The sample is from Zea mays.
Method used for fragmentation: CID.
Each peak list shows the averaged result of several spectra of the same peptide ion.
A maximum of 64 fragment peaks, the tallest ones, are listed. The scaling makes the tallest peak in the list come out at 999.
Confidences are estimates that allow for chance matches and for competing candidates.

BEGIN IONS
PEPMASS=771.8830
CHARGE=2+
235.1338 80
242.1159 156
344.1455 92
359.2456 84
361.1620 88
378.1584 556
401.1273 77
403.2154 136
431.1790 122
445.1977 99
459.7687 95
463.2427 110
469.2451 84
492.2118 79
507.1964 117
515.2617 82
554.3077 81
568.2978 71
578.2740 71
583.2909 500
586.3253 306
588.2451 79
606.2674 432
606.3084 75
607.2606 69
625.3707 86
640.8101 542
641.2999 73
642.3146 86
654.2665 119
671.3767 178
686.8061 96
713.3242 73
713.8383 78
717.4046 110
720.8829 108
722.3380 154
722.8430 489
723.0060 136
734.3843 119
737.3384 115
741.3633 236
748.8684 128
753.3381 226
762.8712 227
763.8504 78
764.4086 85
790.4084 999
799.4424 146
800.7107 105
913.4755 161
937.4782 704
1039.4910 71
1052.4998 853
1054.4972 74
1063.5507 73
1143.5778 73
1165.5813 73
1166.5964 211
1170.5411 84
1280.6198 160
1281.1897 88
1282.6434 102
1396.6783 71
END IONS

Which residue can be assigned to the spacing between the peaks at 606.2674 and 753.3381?
The difference is 147.0707, which corresponds to phenylalanine (F), residue mass 147.0684.

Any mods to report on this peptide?
No, nothing to report.

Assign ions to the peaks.
586.3253 y5; 790.4084 y7; 937.4782 y8; 469.2451 y8++; 1052.4998 y9; 1165.5813 y10; 583.2909 y10++; 1280.6198 y11; 640.8101 y11++; 722.3380 y12++; 378.1584 b3; 606.2674 b5; 753.3381 b6; 1170.5411 b10; 713.3242 y12-H2O++; 713.8383 y12-NH3++; 588.2451 b5-H2O; 578.2740 a5; 762.8712 precursor-H2O++; 344.1455 DLD internal; 507.1964 YDLD internal; 607.2606 b5 isotope

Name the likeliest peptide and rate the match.
VYDLDFGFGRPEK [near certain, 99%]

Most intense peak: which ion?
That peak, m/z 790.4084, is y7: the last 7 residues (GFGRPEK), charge 1+.

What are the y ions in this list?
y5, y7, y8, y9, y10, y11 and y12.